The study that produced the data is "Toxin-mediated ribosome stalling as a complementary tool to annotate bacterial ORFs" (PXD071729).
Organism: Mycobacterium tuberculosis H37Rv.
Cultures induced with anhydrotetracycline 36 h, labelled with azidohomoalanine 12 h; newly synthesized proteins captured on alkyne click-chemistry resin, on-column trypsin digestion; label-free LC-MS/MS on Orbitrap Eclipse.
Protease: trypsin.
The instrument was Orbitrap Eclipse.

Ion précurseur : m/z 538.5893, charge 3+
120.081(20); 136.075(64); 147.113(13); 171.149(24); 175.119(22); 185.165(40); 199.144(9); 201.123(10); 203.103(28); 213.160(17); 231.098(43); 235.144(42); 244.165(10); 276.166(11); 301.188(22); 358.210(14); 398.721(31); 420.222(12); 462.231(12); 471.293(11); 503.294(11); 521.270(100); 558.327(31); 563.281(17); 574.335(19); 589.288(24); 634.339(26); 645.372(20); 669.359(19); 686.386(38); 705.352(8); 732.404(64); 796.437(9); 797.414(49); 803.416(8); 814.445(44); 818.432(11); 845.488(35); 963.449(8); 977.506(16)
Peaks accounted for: 175.119: y1+ +R; 276.166: y2+ +T; 462.231: y4+ +GE; 563.281: y5+ +T; 120.081: F immonium; 136.075: Y immonium
Interpretation: DGQQQIFYATGETR (confidence 90%)
Molecular formula: C69H104N20O25; Monoisotopic mass: 1612.7481 Da; Matched intensity: 14%; Protein: Chaperone protein HtpG (htpG, P9WMJ7); Neutral mass: 1612.746 Da; Order taken from the database: D1-A9, G11-E12